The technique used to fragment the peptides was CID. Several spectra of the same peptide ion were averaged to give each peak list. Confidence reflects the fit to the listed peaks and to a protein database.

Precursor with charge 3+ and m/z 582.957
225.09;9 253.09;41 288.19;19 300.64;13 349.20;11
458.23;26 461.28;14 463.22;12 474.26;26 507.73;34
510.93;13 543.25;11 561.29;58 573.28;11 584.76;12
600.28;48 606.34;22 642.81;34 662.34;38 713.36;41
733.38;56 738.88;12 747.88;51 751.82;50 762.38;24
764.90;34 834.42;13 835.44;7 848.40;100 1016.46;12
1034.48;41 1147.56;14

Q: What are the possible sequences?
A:
- DHPIHLWDATSGELR, 99%

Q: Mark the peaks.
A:
a2: 225.09
b2: 253.09
b5(2+): 300.64
int PIHL: 461.28
b4: 463.22
y4: 474.26
b8(2+): 507.73
b9(2+): 543.25
y5: 561.29
b5: 600.28
y11(2+): 642.81
y6: 662.34
b6: 713.36
y7: 733.38
y13-H2O(2+): 738.88
y13(2+): 747.88
int PIHLWD: 762.38
y8: 848.40
y9-H2O: 1016.46
y9: 1034.48
y10: 1147.56

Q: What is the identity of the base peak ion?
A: The signal at m/z 848.40 corresponds to y8, namely the last 8 residues (DATSGELR), charge 1+.